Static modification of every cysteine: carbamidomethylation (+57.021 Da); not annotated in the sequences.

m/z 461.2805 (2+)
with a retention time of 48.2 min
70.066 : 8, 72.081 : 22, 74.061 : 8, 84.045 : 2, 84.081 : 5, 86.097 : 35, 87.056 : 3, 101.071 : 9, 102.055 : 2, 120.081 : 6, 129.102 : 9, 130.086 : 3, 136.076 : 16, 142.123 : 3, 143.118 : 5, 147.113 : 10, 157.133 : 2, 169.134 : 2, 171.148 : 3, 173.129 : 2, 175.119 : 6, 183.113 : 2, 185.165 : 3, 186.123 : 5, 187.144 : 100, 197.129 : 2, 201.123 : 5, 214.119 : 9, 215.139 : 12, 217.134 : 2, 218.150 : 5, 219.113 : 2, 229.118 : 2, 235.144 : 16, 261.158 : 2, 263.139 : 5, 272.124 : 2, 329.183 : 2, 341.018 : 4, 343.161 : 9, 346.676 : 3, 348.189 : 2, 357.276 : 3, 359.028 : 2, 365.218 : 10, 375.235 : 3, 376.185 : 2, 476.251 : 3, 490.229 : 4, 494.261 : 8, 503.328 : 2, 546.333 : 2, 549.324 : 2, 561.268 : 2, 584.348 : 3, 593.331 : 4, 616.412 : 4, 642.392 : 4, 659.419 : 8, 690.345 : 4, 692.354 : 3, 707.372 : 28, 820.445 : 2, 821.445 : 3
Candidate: YVLK(carb)VTR
Estimated confidence: 50%
Could also be: -
Measured neutral mass: 920.546 Da
Annotation: 72.081 -> imm(V) | 74.061 -> imm(T) | 86.097 -> imm(L/I) | 136.076 -> imm(Y) | 175.119 -> y1 | 235.144 -> a2 | 263.139 -> b2 | 365.218 -> b6-18^2+ | 375.235 -> y3 | 546.333 -> y4 | 642.392 -> y5-17 | 659.419 -> y5

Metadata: This one is from Homo sapiens. Peptides were generated by digestion with trypsin. Recorded with HCD fragmentation (instrument: Q Exactive HF).